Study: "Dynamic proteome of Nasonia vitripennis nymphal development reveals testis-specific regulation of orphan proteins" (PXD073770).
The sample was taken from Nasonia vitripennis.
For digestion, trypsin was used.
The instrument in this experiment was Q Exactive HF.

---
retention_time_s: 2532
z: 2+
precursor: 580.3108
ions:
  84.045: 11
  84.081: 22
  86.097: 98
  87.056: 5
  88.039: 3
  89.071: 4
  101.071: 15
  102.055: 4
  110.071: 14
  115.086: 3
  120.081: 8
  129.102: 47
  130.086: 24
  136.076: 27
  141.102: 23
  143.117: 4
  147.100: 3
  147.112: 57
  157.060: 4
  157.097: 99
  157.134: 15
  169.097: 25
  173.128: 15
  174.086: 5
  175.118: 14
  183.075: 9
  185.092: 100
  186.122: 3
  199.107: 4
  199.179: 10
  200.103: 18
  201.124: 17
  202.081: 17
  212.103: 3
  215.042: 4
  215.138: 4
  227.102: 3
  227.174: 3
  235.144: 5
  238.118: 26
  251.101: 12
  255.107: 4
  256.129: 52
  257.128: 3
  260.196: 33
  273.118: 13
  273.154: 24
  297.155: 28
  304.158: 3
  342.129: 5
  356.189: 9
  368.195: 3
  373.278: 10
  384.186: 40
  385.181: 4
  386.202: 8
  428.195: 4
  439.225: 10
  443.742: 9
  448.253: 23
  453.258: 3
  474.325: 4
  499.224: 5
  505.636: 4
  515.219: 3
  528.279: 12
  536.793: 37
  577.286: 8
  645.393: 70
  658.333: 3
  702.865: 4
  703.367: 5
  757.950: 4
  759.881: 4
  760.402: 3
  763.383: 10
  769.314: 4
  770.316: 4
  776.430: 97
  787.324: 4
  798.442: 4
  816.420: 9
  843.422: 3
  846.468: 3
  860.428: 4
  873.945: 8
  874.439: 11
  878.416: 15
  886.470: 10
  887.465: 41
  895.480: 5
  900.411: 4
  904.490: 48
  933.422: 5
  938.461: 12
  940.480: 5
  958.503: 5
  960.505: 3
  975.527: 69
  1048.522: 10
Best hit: SPAQMGNTLLK [confident]
Mods: none; Formula: C49H86N14O16S; Monoisotopic mass: 1158.6067 Da; Error: +0.3 ppm; Explained intensity: 73%; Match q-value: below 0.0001; Protein's organism: Nasonia vitripennis; Order taken from the database: G6-N7
Fragment matches: y1 +K (147.112), y2 +L (260.196), y3 +L (373.278), y4 +T (474.325), y6 +GN (645.393), y7 +M (776.430), y8 +Q (904.490), y9 +A (975.527), y10^2 +P (536.793), b2 +SP (185.092), b3 +A (256.129), b4 +Q (384.186), y1-H2O (129.102), y1-NH3 (130.086), y8-H2O (886.470), y8-NH3 (887.465), y8-H2O^2 (443.742), y9-NH3 (958.503), y10-NH3^2 (528.279), b3-H2O (238.118), b8-NH3 (770.316), a2 (157.097), a4 (356.189), int PA-CO (141.102), int PA (169.097), int LL-CO (199.179), int AQ (200.103), int TL (215.138), int LL (227.174), int GNT-H2O (255.107), int GNT (273.118), int PAQ (297.155), int GNTL (386.202), int PAQM (428.195), Imm-Q-NH3 (84.045), Imm-K-NH3 (84.081), Imm-L/I (86.097), Imm-N (87.056), Imm-Q (101.071)